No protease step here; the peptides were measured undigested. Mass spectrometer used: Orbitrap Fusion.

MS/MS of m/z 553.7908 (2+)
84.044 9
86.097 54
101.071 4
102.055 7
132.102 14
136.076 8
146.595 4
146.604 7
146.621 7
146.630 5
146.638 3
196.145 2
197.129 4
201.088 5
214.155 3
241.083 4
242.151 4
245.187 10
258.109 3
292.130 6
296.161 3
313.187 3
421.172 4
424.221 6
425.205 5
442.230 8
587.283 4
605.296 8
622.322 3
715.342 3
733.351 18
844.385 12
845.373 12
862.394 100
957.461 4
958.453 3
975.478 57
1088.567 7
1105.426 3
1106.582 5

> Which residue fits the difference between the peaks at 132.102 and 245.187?
Delta = 113.085; match: leucine or isoleucine (L/I) (residue mass 113.084).

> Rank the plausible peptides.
{"QLAEYQELL": 0.99}

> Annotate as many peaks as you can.
862.394 is b7; 975.478 is b8; 86.097 is Imm-L/I; 733.351 is b6; 132.102 is y1; 844.385 is b7-18; 845.373 is b7-17; 245.187 is y2; 84.044 is Imm-E-18; 136.076 is Imm-Y; 605.296 is b5; 442.230 is b4; 102.055 is Imm-E; 292.130 is int. YQ; 424.221 is b4-18; 425.205 is b4-17; 201.088 is int. AE; 957.461 is b8-18; 101.071 is a1; 421.172 is int. EYQ; 242.151 is b2; 587.283 is b5-18; 958.453 is b8-17; 258.109 is int. QE; 296.161 is b3-17; 715.342 is b6-18; 313.187 is b3; 214.155 is a2

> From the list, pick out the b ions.
b2, b3, b4, b5, b6, b7 and b8.

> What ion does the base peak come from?
m/z: 862.394 | Ion: b7 | Description: the first 7 residues (QLAEYQE), charge 1+